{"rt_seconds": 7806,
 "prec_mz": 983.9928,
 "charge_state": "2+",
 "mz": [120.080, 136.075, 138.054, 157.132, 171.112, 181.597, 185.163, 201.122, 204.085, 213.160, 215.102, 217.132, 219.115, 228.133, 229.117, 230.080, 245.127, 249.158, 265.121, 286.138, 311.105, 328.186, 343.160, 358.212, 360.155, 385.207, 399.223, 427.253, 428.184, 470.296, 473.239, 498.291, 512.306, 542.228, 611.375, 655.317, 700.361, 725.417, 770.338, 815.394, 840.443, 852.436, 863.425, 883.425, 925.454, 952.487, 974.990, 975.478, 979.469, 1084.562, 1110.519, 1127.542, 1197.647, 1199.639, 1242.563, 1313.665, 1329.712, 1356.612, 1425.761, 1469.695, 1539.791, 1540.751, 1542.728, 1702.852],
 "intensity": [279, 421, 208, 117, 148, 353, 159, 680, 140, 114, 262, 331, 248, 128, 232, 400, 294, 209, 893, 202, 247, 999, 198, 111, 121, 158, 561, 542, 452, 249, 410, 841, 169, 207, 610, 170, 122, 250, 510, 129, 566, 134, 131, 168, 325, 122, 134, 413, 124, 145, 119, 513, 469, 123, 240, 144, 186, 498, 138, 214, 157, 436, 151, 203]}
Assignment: VDIVAINDPFIDLNYM(+15.99)V
Est. probability: 99%
Modified residues: oxidation on M16
Precursor mass error: -2.4 ppm
Explained intensity: 78%
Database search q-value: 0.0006
Taxon: Homo sapiens
Observed mass: 1965.971 Da
Residues whose order the peaks leave open: V1-D2, P9-F10, M16-V17
Fragment ions: y2 = 265.121, y3 = 428.184, y4 = 542.228, y5 = 655.317, y6 = 770.338, y7 = 883.425, y9 = 1127.542, y10 = 1242.563, y11 = 1356.612, y12 = 1469.695, b2 = 215.102, b3 = 328.186, b4 = 427.253, b5 = 498.291, b6 = 611.375, b7 = 725.417, b8 = 840.443, b10 = 1084.562, b11 = 1197.647, b13 = 1425.761, b14 = 1539.791, b15 = 1702.852, y2-CH4SO = 201.122, y9-NH3 = 1110.519, a5 = 470.296, prec-H2O^2+ = 974.990, prec-NH3^2+ = 975.478, internal-VA = 171.112, internal-IV-CO = 185.163, internal-IV = 213.160, internal-PF-CO = 217.132, internal-IN = 228.133, internal-DI = 229.117, internal-PF = 245.127, internal-YM(+15.99) = 311.105, internal-IND = 343.160, internal-PFI = 358.212, internal-DPF = 360.155, internal-DIVA = 399.223, internal-DPFI = 473.239, internal-PFIDLN = 700.361, imm(F) = 120.080, imm(Y) = 136.075

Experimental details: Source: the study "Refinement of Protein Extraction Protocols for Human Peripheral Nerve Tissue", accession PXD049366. The biological material was derived from Homo sapiens. Recorded for this sample: material: sural nerve tissue, fresh frozen; extract: RIPA buffer then 8 M urea, Bullet Blender; dose: 4700 µg tissue. The proteins had been digested by trypsin. Instrument: Orbitrap Eclipse (fragmentation by HCD).